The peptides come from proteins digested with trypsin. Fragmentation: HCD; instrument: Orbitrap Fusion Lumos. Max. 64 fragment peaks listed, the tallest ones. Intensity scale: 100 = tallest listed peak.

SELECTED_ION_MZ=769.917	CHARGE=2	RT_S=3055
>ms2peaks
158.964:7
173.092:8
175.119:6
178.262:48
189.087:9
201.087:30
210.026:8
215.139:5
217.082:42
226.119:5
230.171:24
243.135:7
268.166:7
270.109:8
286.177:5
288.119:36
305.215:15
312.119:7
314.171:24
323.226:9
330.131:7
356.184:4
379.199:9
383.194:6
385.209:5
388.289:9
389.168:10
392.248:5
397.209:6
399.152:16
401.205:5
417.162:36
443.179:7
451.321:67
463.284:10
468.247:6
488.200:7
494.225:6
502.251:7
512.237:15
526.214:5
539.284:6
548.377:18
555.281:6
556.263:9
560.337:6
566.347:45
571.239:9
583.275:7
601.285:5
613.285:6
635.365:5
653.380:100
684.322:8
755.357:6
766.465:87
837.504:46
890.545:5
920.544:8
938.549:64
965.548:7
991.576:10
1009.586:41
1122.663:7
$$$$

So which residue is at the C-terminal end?
The residue is lysine (K).

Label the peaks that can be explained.
| m/z | ion |
|---|---|
| 451.321 | y1 |
| 566.347 | y2 |
| 653.380 | y3 |
| 766.465 | y4 |
| 837.504 | y5 |
| 938.549 | y6 |
| 1009.586 | y7 |
| 1122.663 | y8 |
| 217.082 | b2 |
| 288.119 | b3 |
| 417.162 | b4 |
| 601.285 | b6 |
| 635.365 | y3-18 |
| 920.544 | y6-18 |
| 991.576 | y7-18 |
| 270.109 | b3-18 |
| 399.152 | b4-18 |
| 512.237 | b5-18 |
| 583.275 | b6-18 |
| 684.322 | b7-18 |
| 755.357 | b8-18 |
| 189.087 | a2 |
| 389.168 | a4 |
| 173.092 | int. AT |
| 201.087 | int. EA |
| 215.139 | int. EL-28 |
| 243.135 | int. EL |
| 268.166 | int. LAT-18 |
| 286.177 | int. LAT |
| 312.119 | int. EAE-18 |
| 314.171 | int. AEL |
| 330.131 | int. EAE |
| 385.209 | int. AELA |
| 305.215 | whole tag |

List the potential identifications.
SEAELATALSDK[+304.2071]
Posterior probability: 99%